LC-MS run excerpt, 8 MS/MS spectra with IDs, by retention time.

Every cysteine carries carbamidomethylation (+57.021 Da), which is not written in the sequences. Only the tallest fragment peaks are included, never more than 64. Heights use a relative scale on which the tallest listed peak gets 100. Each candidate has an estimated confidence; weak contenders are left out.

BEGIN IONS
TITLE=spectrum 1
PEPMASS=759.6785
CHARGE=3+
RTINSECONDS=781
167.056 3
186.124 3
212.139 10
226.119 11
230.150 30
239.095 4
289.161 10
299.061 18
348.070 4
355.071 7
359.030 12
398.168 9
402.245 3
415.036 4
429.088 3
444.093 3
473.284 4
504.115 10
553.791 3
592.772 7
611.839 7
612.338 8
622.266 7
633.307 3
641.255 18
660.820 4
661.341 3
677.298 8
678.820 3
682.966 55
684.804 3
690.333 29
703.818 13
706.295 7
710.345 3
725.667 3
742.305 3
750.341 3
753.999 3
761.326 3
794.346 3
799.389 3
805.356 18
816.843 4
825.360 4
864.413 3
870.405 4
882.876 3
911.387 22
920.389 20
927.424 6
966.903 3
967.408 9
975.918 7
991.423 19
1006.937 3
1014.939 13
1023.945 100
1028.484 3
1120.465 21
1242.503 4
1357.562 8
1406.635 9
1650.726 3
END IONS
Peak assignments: 186.124 -> int. GK; 212.139 -> b2-H2O; 226.119 -> int. PQ; 230.150 -> b2; 289.161 -> y3; 398.168 -> int. PQGD; 402.245 -> y4; 473.284 -> y5; 633.307 -> y6; 641.255 -> int. PQGDQD; 678.820 -> b13^2; 682.966 -> y20^3; 690.333 -> y7; 703.818 -> y14^2; 761.326 -> y15^2; 805.356 -> y8; 816.843 -> y16-NH3^2; 825.360 -> y16^2; 870.405 -> b8; 882.876 -> y17^2; 911.387 -> y18^2; 920.389 -> y9; 966.903 -> y19-NH3^2; 967.408 -> y19-NH3^2 iso1; 991.423 -> y10; 1014.939 -> y20-H2O^2; 1023.945 -> y20^2; 1120.465 -> y11; 1406.635 -> y14
Suggested sequence: TKPQGDQDTGKEADDGCALGGR with an M+1 precursor 90%
Monoisotopic mass: 2275.0135 Da | Bonds covered: 15 of 21 | From protein: Pentatricopeptide repeat-containing protein 1, mitochondrial (PTCD1, O75127) | Observed mass: 2276.014 Da (M+1 peak)

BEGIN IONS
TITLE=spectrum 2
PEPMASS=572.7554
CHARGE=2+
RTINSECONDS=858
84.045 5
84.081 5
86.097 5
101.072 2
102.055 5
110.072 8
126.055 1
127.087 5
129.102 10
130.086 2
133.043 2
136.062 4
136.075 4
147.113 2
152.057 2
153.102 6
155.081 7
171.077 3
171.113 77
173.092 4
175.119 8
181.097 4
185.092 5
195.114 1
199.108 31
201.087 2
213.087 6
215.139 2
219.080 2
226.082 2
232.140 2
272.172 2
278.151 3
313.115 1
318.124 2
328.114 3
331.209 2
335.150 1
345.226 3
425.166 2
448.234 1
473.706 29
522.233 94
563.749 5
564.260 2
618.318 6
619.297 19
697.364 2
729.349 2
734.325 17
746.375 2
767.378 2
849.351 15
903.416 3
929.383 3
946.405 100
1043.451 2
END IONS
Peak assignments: 86.097 -> Imm-L/I; 133.043 -> Imm-C(cam); 171.113 -> a2; 175.119 -> y1; 181.097 -> b2-H2O; 185.092 -> int. PD-CO; 195.114 -> int. PP; 199.108 -> b2; 213.087 -> int. PD; 278.151 -> b3-H2O; 318.124 -> y2-NH3; 328.114 -> int. PDD; 335.150 -> y2; 425.166 -> int. PPDD; 448.234 -> y3; 473.706 -> y8^2; 522.233 -> y9^2; 563.749 -> precursor-H2O^2; 619.297 -> y5; 734.325 -> y6; 849.351 -> y7; 929.383 -> y8-NH3; 946.405 -> y8; 1043.451 -> y9
Suggested sequence: TPPDDGNLCR 99%
Monoisotopic mass: 1143.4979 Da | Precursor mass error: -1.4 ppm | Bonds covered: 8 of 9 | From protein: Sorbitol dehydrogenase (SORD, Q00796) | Observed mass: 1143.496 Da

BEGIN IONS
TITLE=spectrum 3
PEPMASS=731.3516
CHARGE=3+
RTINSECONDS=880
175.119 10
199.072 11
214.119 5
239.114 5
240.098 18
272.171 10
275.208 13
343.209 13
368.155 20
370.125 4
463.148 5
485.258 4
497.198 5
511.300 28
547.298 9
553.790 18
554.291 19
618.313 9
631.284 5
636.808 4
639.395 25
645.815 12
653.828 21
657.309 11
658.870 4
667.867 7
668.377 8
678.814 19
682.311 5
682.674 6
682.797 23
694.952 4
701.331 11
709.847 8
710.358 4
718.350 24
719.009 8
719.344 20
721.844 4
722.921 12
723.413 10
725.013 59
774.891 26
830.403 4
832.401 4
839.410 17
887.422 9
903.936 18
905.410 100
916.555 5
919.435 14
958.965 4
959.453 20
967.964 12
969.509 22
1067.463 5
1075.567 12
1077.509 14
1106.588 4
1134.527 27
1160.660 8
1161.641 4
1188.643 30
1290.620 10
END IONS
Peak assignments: 175.119 -> y1; 239.114 -> b2-H2O; 240.098 -> b2-NH3; 272.171 -> y2; 343.209 -> y3; 368.155 -> b3-NH3; 485.258 -> y10^2; 497.198 -> b4-NH3; 511.300 -> y5; 553.790 -> y11^2; 554.291 -> y11^2 iso1; 618.313 -> y12^2; 639.395 -> y6; 653.828 -> y13^2; 718.350 -> y14^2; 725.013 -> precursor-H2O^3; 774.891 -> y15^2; 830.403 -> y16-H2O^2; 839.410 -> y16^2; 903.936 -> y17^2; 958.965 -> y18-H2O^2; 959.453 -> y18-NH3^2; 967.964 -> y18^2; 969.509 -> y10; 1067.463 -> b9-H2O
Suggested sequence: QQQEELEAEHGTGDKPAAPR with an M+1 precursor 90%
Monoisotopic mass: 2190.0301 Da | Bonds covered: 14 of 19 | From protein: Bystin (BYSL, Q13895) | Observed mass: 2191.033 Da (M+1 peak)

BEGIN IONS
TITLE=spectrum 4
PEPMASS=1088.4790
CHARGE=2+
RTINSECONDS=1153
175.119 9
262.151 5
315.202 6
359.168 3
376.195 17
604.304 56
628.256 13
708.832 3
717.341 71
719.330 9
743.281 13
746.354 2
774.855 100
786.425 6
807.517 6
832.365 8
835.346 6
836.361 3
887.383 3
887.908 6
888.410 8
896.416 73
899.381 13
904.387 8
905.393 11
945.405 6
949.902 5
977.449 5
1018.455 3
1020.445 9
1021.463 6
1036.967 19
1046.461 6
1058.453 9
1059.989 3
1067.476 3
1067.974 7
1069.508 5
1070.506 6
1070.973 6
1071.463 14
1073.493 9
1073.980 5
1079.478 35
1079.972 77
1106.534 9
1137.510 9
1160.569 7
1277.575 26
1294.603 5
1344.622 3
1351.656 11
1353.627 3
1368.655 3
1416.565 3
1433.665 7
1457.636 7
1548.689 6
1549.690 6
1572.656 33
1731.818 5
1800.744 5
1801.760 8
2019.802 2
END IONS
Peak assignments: 175.119 -> y1; 262.151 -> y2; 359.168 -> y3-NH3; 376.195 -> y3; 604.304 -> y5; 628.256 -> b6; 708.832 -> y12-NH3^2; 717.341 -> y12^2; 719.330 -> y6; 743.281 -> b7; 774.855 -> y13^2; 832.365 -> y14^2; 836.361 -> b15^2; 887.383 -> y8-H2O; 887.908 -> y15-NH3^2; 888.410 -> y15-NH3^2 iso1; 896.416 -> y15^2; 899.381 -> b8; 905.393 -> y8; 945.405 -> y16-NH3^2; 1079.478 -> precursor-H2O^2; 1079.972 -> precursor-NH3^2; 1277.575 -> y11; 1433.665 -> y12; 1457.636 -> b13; 1548.689 -> y13; 1549.690 -> y13 iso1; 1572.656 -> b14; 1800.744 -> b16; 1801.760 -> b16 iso1
Suggested sequence: [Gln->pyro-Glu]-QASDKDDRPFQGEDVENSR 99%
Monoisotopic mass: 2174.9465 Da | Precursor mass error: -1.4 ppm | Bonds covered: 12 of 18 | From protein: Afadin (AFDN, P55196) | Observed mass: 2174.943 Da

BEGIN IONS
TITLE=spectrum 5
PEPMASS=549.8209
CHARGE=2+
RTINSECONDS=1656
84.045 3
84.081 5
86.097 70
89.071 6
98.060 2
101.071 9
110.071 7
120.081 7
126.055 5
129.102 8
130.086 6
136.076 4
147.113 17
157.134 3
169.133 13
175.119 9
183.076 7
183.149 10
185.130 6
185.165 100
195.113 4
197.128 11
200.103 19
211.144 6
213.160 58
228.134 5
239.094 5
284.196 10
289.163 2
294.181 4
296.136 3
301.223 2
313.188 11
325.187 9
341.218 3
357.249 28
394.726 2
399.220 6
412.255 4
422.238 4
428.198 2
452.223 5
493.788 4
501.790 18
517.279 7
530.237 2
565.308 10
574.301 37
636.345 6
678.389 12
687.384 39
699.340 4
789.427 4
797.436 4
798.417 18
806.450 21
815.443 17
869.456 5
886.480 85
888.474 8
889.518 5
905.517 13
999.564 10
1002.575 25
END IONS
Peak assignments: 84.045 -> Imm-Q-NH3; 84.081 -> Imm-K-NH3; 86.097 -> Imm-L/I; 101.071 -> Imm-Q; 129.102 -> y1-H2O; 130.086 -> y1-NH3; 147.113 -> y1; 157.134 -> int. LA-CO; 183.149 -> int. PI-CO; 185.130 -> int. LA; 185.165 -> a2; 200.103 -> int. AQ; 211.144 -> int. PI; 213.160 -> b2; 284.196 -> b3; 313.188 -> int. LAQ; 357.249 -> y3; 412.255 -> b4; 428.198 -> int. LGCP; 517.279 -> y4; 574.301 -> y5; 687.384 -> y6; 798.417 -> y7-NH3; 815.443 -> y7; 869.456 -> y8-NH3; 886.480 -> y8; 999.564 -> y9
Suggested sequence: VLAQLGCPIK 99%
Monoisotopic mass: 1097.6267 Da | Precursor mass error: +0.5 ppm | Bonds covered: 8 of 9 | From protein: NLR family member X1 (NLRX1, Q86UT6) | Observed mass: 1097.627 Da

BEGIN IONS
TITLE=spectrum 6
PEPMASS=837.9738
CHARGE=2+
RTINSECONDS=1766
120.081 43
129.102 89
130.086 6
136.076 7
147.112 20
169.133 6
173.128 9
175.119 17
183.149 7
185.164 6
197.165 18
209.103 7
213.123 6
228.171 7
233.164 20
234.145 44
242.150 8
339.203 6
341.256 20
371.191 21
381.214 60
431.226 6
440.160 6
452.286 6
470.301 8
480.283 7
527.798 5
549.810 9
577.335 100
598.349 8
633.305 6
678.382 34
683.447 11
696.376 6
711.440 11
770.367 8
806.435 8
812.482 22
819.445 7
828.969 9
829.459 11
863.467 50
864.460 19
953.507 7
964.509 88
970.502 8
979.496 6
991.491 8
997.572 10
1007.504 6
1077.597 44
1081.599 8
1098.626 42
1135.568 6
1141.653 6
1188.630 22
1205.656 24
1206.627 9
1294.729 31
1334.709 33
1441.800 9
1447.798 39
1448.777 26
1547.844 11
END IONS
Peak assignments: 120.081 -> Imm-F; 129.102 -> y1-H2O; 130.086 -> y1-NH3; 147.112 -> y1; 228.171 -> b2; 234.145 -> y2; 242.150 -> int. QL; 341.256 -> b3; 371.191 -> int. LEQ; 381.214 -> y3; 452.286 -> b4-H2O; 470.301 -> b4; 480.283 -> y4; 549.810 -> b10^2; 577.335 -> y5; 598.349 -> b5; 678.382 -> y6; 683.447 -> a6; 711.440 -> b6; 806.435 -> y7; 812.482 -> b7; 828.969 -> precursor-H2O^2; 829.459 -> precursor-NH3^2; 863.467 -> y8; 964.509 -> y9; 997.572 -> b9; 1077.597 -> y10; 1081.599 -> b10-NH3; 1098.626 -> b10; 1188.630 -> y11-NH3; 1205.656 -> y11; 1294.729 -> b12; 1334.709 -> y12; 1441.800 -> b13; 1447.798 -> y13
Suggested sequence: KVLEQLTGQTPVFSK 99%
Monoisotopic mass: 1673.9352 Da | Precursor mass error: -1.3 ppm | Bonds covered: 13 of 14 | From protein: Large ribosomal subunit protein uL5 (RPL11, P62913) | Observed mass: 1673.933 Da

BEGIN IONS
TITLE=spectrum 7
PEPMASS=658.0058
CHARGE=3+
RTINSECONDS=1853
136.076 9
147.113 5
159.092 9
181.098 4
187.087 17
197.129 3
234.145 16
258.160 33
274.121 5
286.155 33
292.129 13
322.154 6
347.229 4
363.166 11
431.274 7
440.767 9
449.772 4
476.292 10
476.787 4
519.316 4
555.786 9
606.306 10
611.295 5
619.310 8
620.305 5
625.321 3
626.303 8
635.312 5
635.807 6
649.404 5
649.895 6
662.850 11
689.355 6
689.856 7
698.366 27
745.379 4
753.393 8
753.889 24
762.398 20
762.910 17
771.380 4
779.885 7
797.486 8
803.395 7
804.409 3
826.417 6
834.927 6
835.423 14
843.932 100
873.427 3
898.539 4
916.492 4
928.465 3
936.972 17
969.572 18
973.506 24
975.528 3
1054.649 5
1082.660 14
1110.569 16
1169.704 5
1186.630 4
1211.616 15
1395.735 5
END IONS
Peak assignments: 136.076 -> Imm-Y; 147.113 -> y1; 159.092 -> Imm-W; 258.160 -> a2; 286.155 -> b2; 292.129 -> int. YQ; 363.166 -> int. YQA; 431.274 -> y3; 555.786 -> y9^2; 606.306 -> y10^2; 662.850 -> y11^2; 689.355 -> y5; 689.856 -> y12-NH3^2; 698.366 -> y12^2; 753.393 -> y13-H2O^2; 753.889 -> y13-NH3^2; 762.398 -> y13^2; 771.380 -> b13^2; 803.395 -> y6; 834.927 -> y14-H2O^2; 835.423 -> y14-NH3^2; 843.932 -> y14^2; 916.492 -> y7; 928.465 -> y15-NH3^2; 936.972 -> y15^2; 973.506 -> y8; 1110.569 -> y9; 1211.616 -> y10; 1395.735 -> y12
Suggested sequence: VWYQALTHGLNEEQRK 99%
Monoisotopic mass: 1970.9963 Da | Precursor mass error: -0.3 ppm | Bonds covered: 13 of 15 | From protein: Importin-7 (IPO7, O95373) | Observed mass: 1970.996 Da

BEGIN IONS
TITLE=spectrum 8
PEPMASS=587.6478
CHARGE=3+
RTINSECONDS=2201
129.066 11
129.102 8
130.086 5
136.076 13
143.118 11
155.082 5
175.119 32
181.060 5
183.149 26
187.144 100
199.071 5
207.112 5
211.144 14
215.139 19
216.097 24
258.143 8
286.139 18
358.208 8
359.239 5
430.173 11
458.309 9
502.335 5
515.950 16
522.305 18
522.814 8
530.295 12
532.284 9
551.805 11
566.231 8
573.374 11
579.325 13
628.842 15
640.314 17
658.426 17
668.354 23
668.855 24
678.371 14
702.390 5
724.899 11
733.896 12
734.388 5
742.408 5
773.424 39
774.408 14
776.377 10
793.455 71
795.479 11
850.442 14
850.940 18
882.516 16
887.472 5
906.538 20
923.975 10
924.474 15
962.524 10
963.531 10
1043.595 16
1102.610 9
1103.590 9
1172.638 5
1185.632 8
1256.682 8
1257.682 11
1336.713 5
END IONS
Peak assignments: 136.076 -> Imm-Y; 175.119 -> y1; 199.071 -> b2-NH3; 216.097 -> b2; 430.173 -> int. YEH; 502.335 -> y4; 515.950 -> y13^3; 522.305 -> y9^2; 573.374 -> y5; 668.354 -> y11^2; 668.855 -> y11^2 iso1; 724.899 -> y12^2; 773.424 -> y13^2; 793.455 -> y7; 906.538 -> y8; 1043.595 -> y9; 1172.638 -> y10
Suggested sequence: TNPIYEHIGYATLLR 99%
Monoisotopic mass: 1759.9257 Da | Precursor mass error: -2.4 ppm | Bonds covered: 10 of 14 | From protein: Beta-chimaerin (CHN2, P52757) | Observed mass: 1759.922 Da

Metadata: Material from Homo sapiens was analysed. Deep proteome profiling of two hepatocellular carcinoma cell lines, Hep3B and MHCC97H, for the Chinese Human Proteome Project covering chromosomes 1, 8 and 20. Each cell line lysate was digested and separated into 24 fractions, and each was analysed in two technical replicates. Recorded for this sample: run type: fraction series; strain: Hep3B; material: cells; health: hepatocellular carcinoma; method: Q Exactive, data-dependent LC-MS/MS; fraction: fraction 14. Fragmentation was carried out by HCD.